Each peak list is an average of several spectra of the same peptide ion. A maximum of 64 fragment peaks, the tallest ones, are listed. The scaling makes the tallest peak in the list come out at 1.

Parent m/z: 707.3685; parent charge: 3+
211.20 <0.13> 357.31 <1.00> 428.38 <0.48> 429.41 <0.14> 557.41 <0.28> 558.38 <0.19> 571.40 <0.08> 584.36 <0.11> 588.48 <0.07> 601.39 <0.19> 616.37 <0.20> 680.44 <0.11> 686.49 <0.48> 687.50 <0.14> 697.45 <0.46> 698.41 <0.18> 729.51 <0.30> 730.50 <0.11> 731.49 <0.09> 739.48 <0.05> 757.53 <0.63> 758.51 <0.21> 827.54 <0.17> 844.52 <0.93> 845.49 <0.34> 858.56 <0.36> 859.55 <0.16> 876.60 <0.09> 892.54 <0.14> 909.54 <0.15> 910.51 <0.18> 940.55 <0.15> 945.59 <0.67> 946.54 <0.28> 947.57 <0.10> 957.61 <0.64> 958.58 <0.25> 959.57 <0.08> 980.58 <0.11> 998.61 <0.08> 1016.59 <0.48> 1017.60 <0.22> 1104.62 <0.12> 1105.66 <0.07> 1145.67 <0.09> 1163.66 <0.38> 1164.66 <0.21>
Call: DLKPENFLFASTAEEAPLK
Match confidence: 99%
Runners-up: none in contention
Explained intensity: 80%
Stretches of unproven order: D1-N6, A16-K19
Annotation:
- 357.31: y3 or b3
- 844.52: b7
- 945.59: y9
- 957.61: b8
- 757.53: y7
- 686.49: y6
- 428.38: y4
- 1016.59: y10
- 697.45: b6
- 1163.66: y11
- 858.56: y8
- 845.49: b7 M+1
- 557.41: y5
- 958.58: b8 M+1
- 1017.60: y10 M+1
- 758.51: y7 M+1
- 1164.66: y11 M+1
- 698.41: b6 M+1
- 827.54: b7-NH3
- 859.55: y8 M+1
- 940.55: b8-NH3
- 687.50: y6 M+1
- 429.41: y4 M+1
- 211.20: b2-H2O
- 1104.62: b9
- 680.44: b6-NH3
- 1145.67: y11-H2O
- 998.61: y10-H2O
- 588.48: b10(2+)
- 1105.66: b9 M+1
- 739.48: y7-H2O

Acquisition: This sample is of Zea mays origin. The data were collected using HCD fragmentation. Low-resolution MS/MS; allow 0.5 m/z on fragment masses.